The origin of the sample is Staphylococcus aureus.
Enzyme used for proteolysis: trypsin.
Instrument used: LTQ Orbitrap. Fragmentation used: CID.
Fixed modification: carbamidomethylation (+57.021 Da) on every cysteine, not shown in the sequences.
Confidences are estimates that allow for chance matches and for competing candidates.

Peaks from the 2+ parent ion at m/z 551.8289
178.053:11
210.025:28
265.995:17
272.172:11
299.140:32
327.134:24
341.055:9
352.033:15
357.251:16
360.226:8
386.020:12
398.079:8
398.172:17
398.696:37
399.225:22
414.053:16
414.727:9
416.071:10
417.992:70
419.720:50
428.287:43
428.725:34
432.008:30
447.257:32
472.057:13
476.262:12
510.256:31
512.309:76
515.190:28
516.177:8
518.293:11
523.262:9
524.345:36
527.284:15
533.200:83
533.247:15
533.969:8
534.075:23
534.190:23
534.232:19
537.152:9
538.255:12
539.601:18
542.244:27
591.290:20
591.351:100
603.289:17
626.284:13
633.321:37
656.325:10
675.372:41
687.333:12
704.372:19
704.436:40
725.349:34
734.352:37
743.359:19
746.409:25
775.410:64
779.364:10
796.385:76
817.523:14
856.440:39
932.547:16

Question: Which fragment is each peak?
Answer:
  357.251 y3 +PIK
  428.287 y4 +A
  591.351 y5 +Y
  704.436 y6 +I
  817.523 y7 +L
  932.547 y8 +D
  399.225 b4
  512.309 b5 +I
  675.372 b6 +Y
  746.409 b7 +A

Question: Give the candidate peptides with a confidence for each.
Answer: {"GLDLIYAPIK": 0.99}